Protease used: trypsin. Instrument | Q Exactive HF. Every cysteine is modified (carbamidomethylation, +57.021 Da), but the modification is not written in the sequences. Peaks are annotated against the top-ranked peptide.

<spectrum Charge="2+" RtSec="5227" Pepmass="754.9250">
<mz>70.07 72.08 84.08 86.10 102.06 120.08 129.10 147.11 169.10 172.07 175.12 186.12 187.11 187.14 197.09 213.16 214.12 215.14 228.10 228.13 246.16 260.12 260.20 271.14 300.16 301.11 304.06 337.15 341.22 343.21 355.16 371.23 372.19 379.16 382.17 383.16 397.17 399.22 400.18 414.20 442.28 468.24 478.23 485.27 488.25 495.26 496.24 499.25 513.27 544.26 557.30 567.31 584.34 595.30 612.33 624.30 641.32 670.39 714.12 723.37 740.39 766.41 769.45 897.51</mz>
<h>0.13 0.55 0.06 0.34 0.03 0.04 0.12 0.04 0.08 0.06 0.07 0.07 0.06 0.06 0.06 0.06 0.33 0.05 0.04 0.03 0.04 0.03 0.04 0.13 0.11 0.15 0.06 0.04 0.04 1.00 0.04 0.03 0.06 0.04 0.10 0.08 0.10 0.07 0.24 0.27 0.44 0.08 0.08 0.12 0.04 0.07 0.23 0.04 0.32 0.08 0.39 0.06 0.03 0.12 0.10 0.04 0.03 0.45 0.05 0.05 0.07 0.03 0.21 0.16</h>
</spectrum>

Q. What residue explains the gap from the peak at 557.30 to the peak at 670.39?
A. They sit 113.09 apart, and that matches leucine or isoleucine (L/I) (residue mass 113.08).

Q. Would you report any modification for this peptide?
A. No, nothing to report.

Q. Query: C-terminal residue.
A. R, arginine.

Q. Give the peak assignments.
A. {"P immonium": 70.07, "V immonium": 72.08, "L/I immonium": 86.10, "E immonium": 102.06, "int PA": 169.10, "int NG": 172.07, "y1": 175.12, "a2": 186.12, "b2-NH3": 197.09, "int LV": 213.16, "b2": 214.12, "int VQ": 228.13, "y2": 246.16, "b3": 271.14, "int GEL": 300.16, "int NGE": 301.11, "int LVQ": 341.22, "y3": 343.21, "a4": 372.19, "b4-H2O": 382.17, "b4-NH3": 383.16, "int GELV": 399.22, "b4": 400.18, "int NGEL": 414.20, "y4": 442.28, "a5": 485.27, "b5-H2O": 495.26, "b5-NH3": 496.24, "b5": 513.27, "y5": 557.30, "a6": 584.34, "b6-NH3": 595.30, "b6": 612.33, "y6": 670.39, "b7-NH3": 723.37, "b7": 740.39, "y7": 769.45, "y8": 897.51}

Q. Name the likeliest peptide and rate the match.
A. VNGELVQVIDVPAR (confidence 98%)

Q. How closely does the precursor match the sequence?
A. The calculated value is m/z 754.9252, and the resulting error is -0.3 ppm.

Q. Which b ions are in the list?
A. b2, b3, b4, b5, b6 and b7.

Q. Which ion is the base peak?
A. At m/z 343.21: y3, corresponding to the last 3 residues (PAR), charge 1+.